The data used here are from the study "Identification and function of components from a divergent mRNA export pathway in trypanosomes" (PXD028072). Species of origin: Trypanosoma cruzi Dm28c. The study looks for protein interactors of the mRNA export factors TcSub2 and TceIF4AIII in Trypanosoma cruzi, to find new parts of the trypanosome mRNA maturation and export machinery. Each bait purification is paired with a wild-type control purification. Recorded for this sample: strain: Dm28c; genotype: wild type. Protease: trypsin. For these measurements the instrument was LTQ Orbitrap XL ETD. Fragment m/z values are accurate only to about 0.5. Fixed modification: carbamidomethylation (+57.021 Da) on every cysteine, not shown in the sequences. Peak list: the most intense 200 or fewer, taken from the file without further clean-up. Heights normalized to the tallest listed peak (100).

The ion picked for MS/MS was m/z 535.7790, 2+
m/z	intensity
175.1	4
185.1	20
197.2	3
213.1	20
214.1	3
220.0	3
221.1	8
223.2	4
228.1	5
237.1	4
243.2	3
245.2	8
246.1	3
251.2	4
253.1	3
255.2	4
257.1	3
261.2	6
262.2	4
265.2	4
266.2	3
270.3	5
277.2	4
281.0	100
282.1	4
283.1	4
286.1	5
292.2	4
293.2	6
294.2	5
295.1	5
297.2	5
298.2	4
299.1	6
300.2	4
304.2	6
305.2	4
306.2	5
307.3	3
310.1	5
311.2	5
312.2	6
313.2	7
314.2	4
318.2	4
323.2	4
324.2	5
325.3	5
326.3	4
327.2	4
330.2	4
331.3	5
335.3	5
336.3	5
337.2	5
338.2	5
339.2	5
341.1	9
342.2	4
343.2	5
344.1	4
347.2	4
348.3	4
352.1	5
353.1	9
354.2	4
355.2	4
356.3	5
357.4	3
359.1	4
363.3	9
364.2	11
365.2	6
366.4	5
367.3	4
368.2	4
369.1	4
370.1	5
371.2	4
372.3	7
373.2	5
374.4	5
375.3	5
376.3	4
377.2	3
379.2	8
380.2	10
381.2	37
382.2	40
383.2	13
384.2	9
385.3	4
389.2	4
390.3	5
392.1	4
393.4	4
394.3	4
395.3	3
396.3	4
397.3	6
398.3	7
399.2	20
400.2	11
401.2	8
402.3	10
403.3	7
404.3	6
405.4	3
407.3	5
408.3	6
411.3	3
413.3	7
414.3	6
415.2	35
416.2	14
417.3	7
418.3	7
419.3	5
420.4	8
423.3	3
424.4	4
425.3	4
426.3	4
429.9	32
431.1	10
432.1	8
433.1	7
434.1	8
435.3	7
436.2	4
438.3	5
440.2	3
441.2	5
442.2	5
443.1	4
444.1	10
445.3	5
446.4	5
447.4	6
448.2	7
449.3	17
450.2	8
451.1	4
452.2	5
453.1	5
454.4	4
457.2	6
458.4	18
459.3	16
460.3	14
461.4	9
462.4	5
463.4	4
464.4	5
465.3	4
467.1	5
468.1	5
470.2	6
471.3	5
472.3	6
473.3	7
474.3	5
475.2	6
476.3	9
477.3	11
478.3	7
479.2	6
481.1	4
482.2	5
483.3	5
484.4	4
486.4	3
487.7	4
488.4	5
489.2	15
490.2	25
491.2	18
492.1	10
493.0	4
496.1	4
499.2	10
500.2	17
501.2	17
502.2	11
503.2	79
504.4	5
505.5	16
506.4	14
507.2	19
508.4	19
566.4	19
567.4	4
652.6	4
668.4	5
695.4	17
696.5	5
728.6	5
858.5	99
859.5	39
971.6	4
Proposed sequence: VIYEYVER
Assignment confidence: 90%
PTMs: none
Chemical formula: C50H75N11O15
Monoisotopic mass: 1069.5444 Da
Protein match: glutamine synthetase (TCDM_13663, V5CHQ8)
Location: 269-276
Organism: Trypanosoma cruzi
Stretches of unproven order: E7-R8
Peaks accounted for:
185.1 a2
213.1 b2
304.2 y2
429.9 y6(2+)
505.5 b4
566.4 y4
567.4 y4 iso1
668.4 b5
695.4 y5
696.5 y5 iso1
858.5 y6
859.5 y6 iso1
971.6 y7